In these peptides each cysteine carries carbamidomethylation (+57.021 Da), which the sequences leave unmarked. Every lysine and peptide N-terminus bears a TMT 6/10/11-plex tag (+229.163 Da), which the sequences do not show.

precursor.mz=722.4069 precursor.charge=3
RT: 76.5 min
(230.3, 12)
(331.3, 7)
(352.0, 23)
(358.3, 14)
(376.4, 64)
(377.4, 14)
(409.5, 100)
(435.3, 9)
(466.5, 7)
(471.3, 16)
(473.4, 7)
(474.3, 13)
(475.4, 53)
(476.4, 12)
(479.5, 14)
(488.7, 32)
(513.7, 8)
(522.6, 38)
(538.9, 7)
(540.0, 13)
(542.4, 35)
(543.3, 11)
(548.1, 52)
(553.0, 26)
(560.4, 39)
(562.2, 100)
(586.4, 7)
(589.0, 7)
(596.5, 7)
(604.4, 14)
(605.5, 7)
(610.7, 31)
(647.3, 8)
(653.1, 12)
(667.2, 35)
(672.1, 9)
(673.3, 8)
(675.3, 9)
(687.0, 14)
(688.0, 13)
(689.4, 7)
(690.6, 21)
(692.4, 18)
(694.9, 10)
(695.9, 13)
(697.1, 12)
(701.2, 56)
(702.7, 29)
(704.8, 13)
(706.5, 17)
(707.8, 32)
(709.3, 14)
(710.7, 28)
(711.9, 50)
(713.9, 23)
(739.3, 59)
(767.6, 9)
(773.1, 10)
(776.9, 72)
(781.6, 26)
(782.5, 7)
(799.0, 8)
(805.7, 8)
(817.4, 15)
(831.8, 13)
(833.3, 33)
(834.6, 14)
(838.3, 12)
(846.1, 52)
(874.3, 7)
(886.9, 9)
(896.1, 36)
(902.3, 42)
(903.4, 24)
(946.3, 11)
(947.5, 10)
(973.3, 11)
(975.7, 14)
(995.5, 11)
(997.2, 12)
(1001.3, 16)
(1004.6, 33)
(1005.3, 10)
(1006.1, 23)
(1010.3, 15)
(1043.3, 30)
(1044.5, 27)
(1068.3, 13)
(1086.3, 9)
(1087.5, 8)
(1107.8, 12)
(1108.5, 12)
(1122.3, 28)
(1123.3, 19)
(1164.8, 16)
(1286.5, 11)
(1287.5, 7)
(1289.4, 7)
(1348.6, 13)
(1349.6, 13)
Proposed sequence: KDDGTFPLDNEVK
How sure: 99%
Mods: only the fixed ones | Chemical formula: C88[13C]12H160N19[15N]3O30 | Calculated mass: 2164.1984 Da | Error: +0.2 ppm | Explained intensity: 36% | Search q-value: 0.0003 | From protein: DEP domain-containing mTOR-interacting protein (DEPTOR, Q8TB45) | Location: 119-131 | Neutral mass: 2164.199 Da | Order not shown by the fragments: K1-D2, D9-N10
Annotated peaks:
b(2)²⁺ 352.0
y(1)-H2O 358.3
y(1) 376.4
y(1) iso1 377.4
b(3)²⁺ 409.5
y(2) 475.4
y(2) iso1 476.4
b(5)²⁺ 488.7
y(7)²⁺ 522.6
b(6)²⁺ 562.2
y(3)-H2O 586.4
y(3) 604.4
y(3) iso1 605.5
b(7)²⁺ 610.7
b(8)²⁺ 667.2
y(10)²⁺ 675.3
b(10)²⁺ 781.6
b(3) 817.4
y(5) 833.3
b(11)²⁺ 846.1
b(4) 874.3
b(5) 975.7
y(7) 1043.3
y(10) 1348.6
y(10) iso1 1349.6

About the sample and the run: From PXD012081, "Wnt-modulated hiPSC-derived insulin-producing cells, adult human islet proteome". Species of origin: Homo sapiens. Recorded for this sample: run type: fraction series; material: hiPSC-derived pancreatic endocrine cells and adult pancreatic islets (mixed in TMT pool); extract: basic pH reversed-phase peptide fraction. The peptides come from proteins digested with trypsin. Instrument: Orbitrap Fusion (fragmentation by CID). Expect fragment mass errors of up to 0.5 m/z.